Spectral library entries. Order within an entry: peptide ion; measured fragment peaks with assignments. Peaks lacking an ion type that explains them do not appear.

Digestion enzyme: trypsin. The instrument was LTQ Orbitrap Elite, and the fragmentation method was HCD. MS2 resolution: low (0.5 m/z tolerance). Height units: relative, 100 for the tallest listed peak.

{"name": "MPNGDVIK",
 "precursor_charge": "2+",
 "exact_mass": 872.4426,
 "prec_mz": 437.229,
 "masses": [129.2,147.1,201.1,229.1,260.2,343.2,359.3,371.9,474.3,515.2,531.3,532.2,596.3,614.3,615.2,645.4,646.4,742.4,743.4],
 "heights": [23,27,8,3,10,8,6,100,2,5,12,4,10,6,3,35,9,60,26],
 "ion": ["y(1)-H2O+","y(1)+","a(2)+","b(2)+","y(2)+","b(3)+","y(3)+","y(7)++","y(4)+","b(5)+","y(5)+","y(5)+ isotope","b(6)-H2O+","b(6)+","b(6)+ isotope","y(6)+","y(6)+ isotope","y(7)+","y(7)+ isotope"]}
Conf.: 99%

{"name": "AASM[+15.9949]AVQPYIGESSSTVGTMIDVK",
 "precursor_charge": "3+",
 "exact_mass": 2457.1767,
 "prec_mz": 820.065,
 "masses": [246.2,359.2,361.2,448.2,474.3,524.8,547.3,548.4,605.4,658.3,675.4,676.3,762.5,763.4,764.4,862.5,863.5,892.8,935.5,936.6,963.6,1048.6,1050.5,1051.6,1137.6,1138.5,1224.7,1410.7,1411.7],
 "heights": [37,14,24,33,34,31,58,20,38,26,68,30,15,100,61,66,20,59,48,20,25,30,36,18,30,18,24,30,25],
 "ion": ["y(2)+","b(4)-H2O+","y(3)+","b(5)+","y(4)+","b(10)++","b(6)+","b(6)+ isotope","y(5)+","b(7)-NH3+","b(7)+","b(7)+ isotope","y(15)++","y(7)+","y(7)+ isotope","y(8)+","y(8)+ isotope","y(17)++","b(9)+","b(9)+ isotope","y(9)+","b(10)+","y(10)+","y(10)+ isotope","y(11)+","y(11)+ isotope","y(12)+","y(14)+","y(14)+ isotope"]}
Conf.: 99%

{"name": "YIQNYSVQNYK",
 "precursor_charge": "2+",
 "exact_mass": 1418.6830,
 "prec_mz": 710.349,
 "masses": [129.1,147.1,249.1,277.2,310.3,405.4,407.3,424.2,425.2,502.3,519.3,534.3,535.2,536.4,552.3,553.3,563.4,572.5,651.4,652.5,682.4,720.3,738.4,739.4,901.5,902.4,998.5,1015.6,1016.6,1125.6,1126.5,1127.6,1143.6,1144.5],
 "heights": [7,13,100,20,16,9,10,30,5,6,7,10,23,5,27,7,31,7,17,6,5,5,37,13,24,6,8,32,10,6,29,11,25,13],
 "ion": ["y(1)-H2O+","y(1)+","a(2)+","b(2)+","y(2)+","b(3)+","y(3)-NH3+","y(3)+","y(3)+ isotope","b(4)-NH3+","b(4)+","y(4)-H2O+","y(4)-NH3+","y(4)-NH3+ isotope","y(4)+","y(4)+ isotope","y(9)-H2O++","y(9)++","y(5)+","y(5)+ isotope","b(5)+","y(6)-H2O+","y(6)+","y(6)+ isotope","y(7)+","y(7)+ isotope","y(8)-NH3+","y(8)+","y(8)+ isotope","y(9)-H2O+","y(9)-NH3+","y(9)-NH3+ isotope","y(9)+","y(9)+ isotope"]}
Conf.: 99%

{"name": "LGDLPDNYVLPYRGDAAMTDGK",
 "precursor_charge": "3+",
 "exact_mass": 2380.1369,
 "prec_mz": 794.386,
 "masses": [171.1,204.2,286.1,319.2,371.3,399.3,420.2,641.5,661.9,693.3,698.0,699.5,747.5,758.9,829.1,886.0,992.3,1048.7,1106.2,1134.8,1281.7,1282.6,1394.7],
 "heights": [3,5,34,4,14,5,3,11,19,3,10,10,7,2,5,8,100,7,3,7,7,2,2],
 "ion": ["b(2)+","y(2)+","b(3)+","y(3)+","a(4)+","b(4)+","y(4)+","y(12)++","y(18)+++","y(7)+","y(13)++","y(19)+++","y(14)++","b(13)++","y(15)++","y(16)++","y(18)++","y(19)++","y(20)++","y(21)++","y(12)+","y(12)+ isotope","y(13)+"]}
Conf.: 99%